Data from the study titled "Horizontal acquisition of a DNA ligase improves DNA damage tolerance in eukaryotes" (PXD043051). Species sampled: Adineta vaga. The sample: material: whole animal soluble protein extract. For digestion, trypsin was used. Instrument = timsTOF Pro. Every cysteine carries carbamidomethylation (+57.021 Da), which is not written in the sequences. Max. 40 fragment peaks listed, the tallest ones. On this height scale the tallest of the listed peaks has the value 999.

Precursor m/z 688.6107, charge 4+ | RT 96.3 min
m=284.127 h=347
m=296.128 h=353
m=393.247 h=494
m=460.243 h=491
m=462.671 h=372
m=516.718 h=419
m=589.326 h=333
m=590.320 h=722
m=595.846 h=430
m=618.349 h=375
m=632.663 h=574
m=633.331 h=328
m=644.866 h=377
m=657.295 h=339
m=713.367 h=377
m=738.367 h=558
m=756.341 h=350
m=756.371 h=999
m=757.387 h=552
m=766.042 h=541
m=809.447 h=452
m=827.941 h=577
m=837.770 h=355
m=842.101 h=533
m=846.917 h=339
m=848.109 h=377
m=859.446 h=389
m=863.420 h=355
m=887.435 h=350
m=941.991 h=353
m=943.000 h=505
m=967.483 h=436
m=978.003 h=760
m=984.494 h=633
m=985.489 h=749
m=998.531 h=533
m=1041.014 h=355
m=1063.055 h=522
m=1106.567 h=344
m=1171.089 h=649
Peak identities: y7 (809.447) | y12³⁺ (460.243) | y14²⁺ +LY (827.941) | y16²⁺ +DL (941.991) | y17²⁺ +I (998.531) | y18²⁺ +E (1063.055) | y19²⁺ +S (1106.567) | y20²⁺ +E (1171.089) | b7 (756.371) | b9 +ID (984.494) | b20³⁺ (766.042) | b4-H2O (393.247) | b7-H2O (738.367)
Putative peptide: PLSIESEIDLLYHLSTMSEHVLPK [90%]
Mods: none | Formula: C124H199N29O39S | Theoretical neutral mass: 2750.4201 Da | Matched intensity: 38% | Bond coverage: 10 of 23 | Neutral mass: 2750.414 Da | Order not fixed by the main ion series: P1-I4, L11-Y12, H13-M17, S18-H20, V21-K24